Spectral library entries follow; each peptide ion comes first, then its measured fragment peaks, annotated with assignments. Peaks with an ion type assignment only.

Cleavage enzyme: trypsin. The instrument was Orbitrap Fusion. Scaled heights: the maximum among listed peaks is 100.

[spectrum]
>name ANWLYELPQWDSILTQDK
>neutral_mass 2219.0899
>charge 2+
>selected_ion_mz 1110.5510
159.091:16 (imm(W))
169.061:4 (b2-NH3+)
372.166:24 (b3+)
406.198:8 (int LYE)
485.250:8 (b4+)
491.245:10 (y4+)
527.223:5 (int PQWD)
604.331:9 (y5+)
760.334:14 (b6-NH3+)
777.355:13 (b6+)
804.446:7 (y7+)
873.410:16 (b7-NH3+)
890.441:7 (b7+)
919.472:8 (y8+)
1105.550:9 (y9+)
1330.660:100 (y11+)
1443.742:12 (y12+)
1572.791:6 (y13+)
1573.789:8 (y13+ isotope)
Est. probability: 0.99

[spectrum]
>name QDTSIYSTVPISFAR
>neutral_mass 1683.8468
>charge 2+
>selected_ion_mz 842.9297
175.118:7 (y1+)
226.082:5 (b2-H2O+)
227.065:4 (b2-NH3+)
244.092:14 (b2+)
327.129:5 (b3-H2O+)
328.115:5 (b3-NH3+)
345.139:9 (b3+)
393.221:4 (y3+)
414.161:17 (b4-H2O+)
415.149:7 (b4-NH3+)
432.171:9 (b4+)
480.257:7 (y4+)
517.261:5 (a5+)
527.248:13 (b5-H2O+)
545.252:5 (b5+)
690.393:76 (y6+)
691.288:4 (b6-NH3+)
708.312:3 (b6+)
789.460:20 (y7+)
833.924:20 (prec-H2O++)
890.507:27 (y8+)
977.539:64 (y9+)
1140.602:100 (y10+)
1253.683:12 (y11+)
1340.707:13 (y12+)
1441.764:10 (y13+)
Est. probability: 0.99

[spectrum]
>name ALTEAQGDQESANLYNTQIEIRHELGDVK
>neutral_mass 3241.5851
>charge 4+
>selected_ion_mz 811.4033
157.133:23 (a2+)
185.127:15 (b2+)
203.101:6 (int TE-CO)
231.096:11 (int TE)
246.180:22 (y2+)
268.165:6 (b3-H2O+)
286.176:12 (b3+)
301.113:5 (int QGD)
302.134:9 (int TEA)
397.205:8 (b4-H2O+)
415.219:6 (b4+)
468.247:7 (b5-H2O+)
486.254:11 (b5+)
596.303:6 (b6-H2O+)
614.313:12 (b6+)
718.892:5 (y12++)
769.417:18 (y13++)
786.372:6 (b8+)
817.429:6 (y14-H2O++)
826.441:52 (y14++)
898.962:10 (y15-H2O++)
899.456:17 (y15-NH3++)
907.973:100 (y15++)
943.460:9 (y25+++)
964.517:20 (y16++)
965.017:31 (y16++ isotope)
1013.026:9 (y17-NH3++)
1021.534:48 (y17++)
1048.553:7 (y18-NH3++)
1057.055:17 (y18++)
1092.062:12 (y19-NH3++)
1100.570:28 (y19++)
1156.572:9 (y20-NH3++)
1165.095:12 (y20++)
1220.615:8 (y21-NH3++)
1315.149:13 (y23++)
Est. probability: 0.99